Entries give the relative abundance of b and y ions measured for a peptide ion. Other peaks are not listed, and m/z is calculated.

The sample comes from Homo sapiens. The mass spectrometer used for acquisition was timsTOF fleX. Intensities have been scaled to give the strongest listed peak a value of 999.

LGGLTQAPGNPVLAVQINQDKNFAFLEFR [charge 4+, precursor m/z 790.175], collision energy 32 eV
451.230 666 y3
570.325 432 b6
641.362 604 b7
711.382 419 y5
764.881 666 y12++
782.420 999 y6
795.436 481 b9
821.423 629 y13++
885.452 740 y14++
909.479 826 b10
934.986 777 y15++
970.505 481 y16++
1027.047 407 y17++
1105.600 617 b12
1125.108 691 y19++

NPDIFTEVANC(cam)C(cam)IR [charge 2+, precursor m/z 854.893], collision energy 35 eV
440.214 999 b4
587.282 754 b5
608.264 381 y4
722.307 218 y5
793.344 454 y6
817.373 254 b7
892.413 318 y7
916.441 100 b8
987.478 318 b9
1021.455 164 y8
1122.503 218 y9
1269.571 481 y10

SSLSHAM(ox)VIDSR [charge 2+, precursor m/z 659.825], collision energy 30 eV
490.262 656 y4
512.246 812 b5
583.283 999 b6
589.330 437 y5
807.403 500 y7
942.471 859 b9
944.462 843 y8
1031.494 671 y9
1057.498 343 b10

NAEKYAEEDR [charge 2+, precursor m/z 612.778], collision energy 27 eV
290.146 999 y2
419.188 656 y3
443.225 731 b4
619.268 403 y5
677.325 164 b6
782.332 626 y6
806.368 850 b7
910.427 537 y7
935.411 865 b8
1039.469 283 y8
1050.438 581 b9

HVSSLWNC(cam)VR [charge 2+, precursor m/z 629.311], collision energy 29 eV
411.199 367 b4
524.283 421 b5
548.261 320 y4
734.340 326 y5
847.424 211 y6
934.456 360 y7
1021.488 999 y8
1120.557 150 y9